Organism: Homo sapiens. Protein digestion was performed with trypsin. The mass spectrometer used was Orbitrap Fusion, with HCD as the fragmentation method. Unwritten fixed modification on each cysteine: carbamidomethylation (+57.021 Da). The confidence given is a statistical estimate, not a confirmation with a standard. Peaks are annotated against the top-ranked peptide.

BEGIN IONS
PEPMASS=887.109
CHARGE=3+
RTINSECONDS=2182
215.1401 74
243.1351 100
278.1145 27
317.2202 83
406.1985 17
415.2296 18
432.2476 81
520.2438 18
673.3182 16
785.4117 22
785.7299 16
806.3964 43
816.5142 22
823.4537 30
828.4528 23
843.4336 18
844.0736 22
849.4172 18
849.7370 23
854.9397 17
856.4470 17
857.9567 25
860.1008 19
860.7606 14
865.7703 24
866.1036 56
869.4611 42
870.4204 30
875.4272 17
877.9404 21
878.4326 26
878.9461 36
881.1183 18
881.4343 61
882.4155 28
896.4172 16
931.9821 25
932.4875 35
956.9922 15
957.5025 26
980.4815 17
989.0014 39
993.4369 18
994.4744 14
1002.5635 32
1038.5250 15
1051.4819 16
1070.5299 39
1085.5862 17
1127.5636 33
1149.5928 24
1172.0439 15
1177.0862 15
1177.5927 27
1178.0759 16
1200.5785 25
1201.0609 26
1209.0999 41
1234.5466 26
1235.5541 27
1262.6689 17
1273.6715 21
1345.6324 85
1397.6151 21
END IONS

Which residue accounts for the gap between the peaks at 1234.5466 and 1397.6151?
The step is 163.0685; tyrosine (Y) has residue mass 163.0633 and matches it.

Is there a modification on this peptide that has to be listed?
Yes, it has oxidation on M13 and deamidation on N19.

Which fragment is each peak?
317.2202: y3 +GIK, 432.2476: y4 +N(+0.98), 1002.5635: y9, 1149.5928: y10 +M(+15.99), 1262.6689: y11 +I, 931.9821: y16^2, 989.0014: y17^2 +N, 1070.5299: y18^2 +Y, 1127.5636: y19^2 +N, 1209.0999: y20^2 +Y, 806.3964: y20^3, 243.1351: b2 +LE, 406.1985: b3 +Y, 520.2438: b4 +N, 1234.5466: b10, 1397.6151: b11 +Y, 1172.0439: b19^2, 980.4815: y17-NH3^2, 1177.0862: y20-CH4SO^2, 1200.5785: y20-NH3^2, 215.1401: a2, 865.7703: precursor-CH4SO^3, 881.4343: precursor-NH3^3, 278.1145: internal YN, 866.1036: precursor-CH4SO^3 iso1, 932.4875: y16^2 iso1, 1177.5927: y20-CH4SO^2 iso1, 1235.5541: b10 iso1

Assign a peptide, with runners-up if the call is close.
1. LEYNYNSHNVYIM(+15.99)ADKQKN(+0.98)GIK: firm